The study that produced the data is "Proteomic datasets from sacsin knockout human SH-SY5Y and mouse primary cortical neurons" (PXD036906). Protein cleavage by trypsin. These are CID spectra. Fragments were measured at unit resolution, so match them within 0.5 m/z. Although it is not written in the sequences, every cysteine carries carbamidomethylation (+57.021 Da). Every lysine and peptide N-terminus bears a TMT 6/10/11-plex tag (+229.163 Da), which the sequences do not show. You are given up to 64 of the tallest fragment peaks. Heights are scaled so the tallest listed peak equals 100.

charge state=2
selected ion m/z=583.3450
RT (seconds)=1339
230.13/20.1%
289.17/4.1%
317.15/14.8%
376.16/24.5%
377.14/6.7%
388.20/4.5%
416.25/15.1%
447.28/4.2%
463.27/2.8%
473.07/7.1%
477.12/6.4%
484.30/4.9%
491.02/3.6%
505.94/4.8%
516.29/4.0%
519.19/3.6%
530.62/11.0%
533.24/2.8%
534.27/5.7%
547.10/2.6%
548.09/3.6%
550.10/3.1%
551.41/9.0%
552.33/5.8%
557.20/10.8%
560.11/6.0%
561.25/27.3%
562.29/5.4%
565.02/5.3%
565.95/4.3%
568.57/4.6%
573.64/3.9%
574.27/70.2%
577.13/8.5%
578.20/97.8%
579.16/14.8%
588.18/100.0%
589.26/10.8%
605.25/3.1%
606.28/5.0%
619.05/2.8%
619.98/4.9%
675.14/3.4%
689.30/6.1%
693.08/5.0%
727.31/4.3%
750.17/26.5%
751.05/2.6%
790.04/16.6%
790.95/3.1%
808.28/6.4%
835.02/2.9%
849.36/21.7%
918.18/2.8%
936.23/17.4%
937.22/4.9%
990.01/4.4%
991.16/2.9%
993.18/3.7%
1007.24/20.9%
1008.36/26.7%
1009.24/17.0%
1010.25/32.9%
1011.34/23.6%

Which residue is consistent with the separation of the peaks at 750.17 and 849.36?
Taking the difference yields 99.19, in agreement with valine (V), residue mass 99.07.

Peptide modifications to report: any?
No, none to report.

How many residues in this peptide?
Residue count: 7.

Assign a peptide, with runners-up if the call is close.
SVGDTTK
P(correct): 0.99

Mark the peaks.
b4 (588.18) | y3 (578.20) | precursor-H2O++ (574.27) | y3-NH3 (561.25) | y5 (750.17) | y1 (376.16) | y6 (849.36) | b6 (790.04) | b2 (416.25) | b1 (317.15) | y3 isotope (579.16) | b4 isotope (589.26) | b3 (473.07) | y1 isotope (377.14) | y2 (477.12) | b5 (689.30) | y3-NH3 isotope (562.29) | a2 (388.20) | a1 (289.17) | b6 isotope (790.95) | y5 isotope (751.05)

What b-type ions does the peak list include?
b1, b2, b3, b4, b5 and b6.

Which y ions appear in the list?
y1, y2, y3, y5 and y6.

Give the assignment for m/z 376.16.
The peak at m/z 376.16 is assigned to y1, which represents the last residue (K), charge 1+.